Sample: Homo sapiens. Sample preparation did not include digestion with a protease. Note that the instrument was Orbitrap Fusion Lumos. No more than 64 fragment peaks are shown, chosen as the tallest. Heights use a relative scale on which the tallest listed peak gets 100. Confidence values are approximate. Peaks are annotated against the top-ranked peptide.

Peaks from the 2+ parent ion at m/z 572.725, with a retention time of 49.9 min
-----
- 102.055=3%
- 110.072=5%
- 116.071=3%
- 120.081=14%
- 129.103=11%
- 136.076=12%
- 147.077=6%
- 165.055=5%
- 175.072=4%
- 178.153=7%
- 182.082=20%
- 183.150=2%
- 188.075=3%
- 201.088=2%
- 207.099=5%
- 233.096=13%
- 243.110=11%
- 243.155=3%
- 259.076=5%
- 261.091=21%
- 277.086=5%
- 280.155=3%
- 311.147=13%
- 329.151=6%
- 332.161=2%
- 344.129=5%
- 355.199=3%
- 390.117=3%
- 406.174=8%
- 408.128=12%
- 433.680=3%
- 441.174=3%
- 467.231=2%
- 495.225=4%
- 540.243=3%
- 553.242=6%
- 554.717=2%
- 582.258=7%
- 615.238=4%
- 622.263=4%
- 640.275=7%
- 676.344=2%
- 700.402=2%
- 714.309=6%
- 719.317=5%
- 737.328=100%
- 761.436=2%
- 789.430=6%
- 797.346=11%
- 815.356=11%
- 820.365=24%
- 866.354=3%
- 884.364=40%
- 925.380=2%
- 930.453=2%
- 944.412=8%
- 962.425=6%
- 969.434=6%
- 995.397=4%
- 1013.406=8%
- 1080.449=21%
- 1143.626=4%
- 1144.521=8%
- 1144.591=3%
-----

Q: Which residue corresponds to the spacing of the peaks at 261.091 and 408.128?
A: Measured gap 147.037 versus residue mass 147.035: a match to methionine (M) with oxidation.

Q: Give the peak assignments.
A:
- 243.11: y2
- 406.17: y3
- 553.24: y4
- 640.28: y5
- 737.33: y6
- 884.36: y7
- 1013.41: y8
- 261.09: b2
- 408.13: b3
- 622.26: y5-H2O
- 719.32: y6-H2O
- 820.37: y7-CH4SO
- 866.35: y7-H2O
- 433.68: y7-H2O++
- 995.40: y8-H2O
- 344.13: b3-CH4SO
- 390.12: b3-H2O
- 925.38: b8-CH4SO
- 233.10: a2
- 259.08: int EM(+15.99)-H2O
- 277.09: int EM(+15.99)
- 332.16: int PSF
- 495.23: int PSFY
- 582.26: int PSFYS
- 102.06: imm(E)
- 110.07: imm(H)
- 120.08: imm(F)
- 136.08: imm(Y)

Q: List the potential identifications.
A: MEM(+15.99)PSFYSH
Estimated probability: 99%
Further peaks fit a co-eluting peptide: SSDSTHVTFY [z=2] - b2 175.07, y1 182.08, y2 329.15, b6 615.24, b7 714.31, b8 815.36, b9 962.43, y8 969.43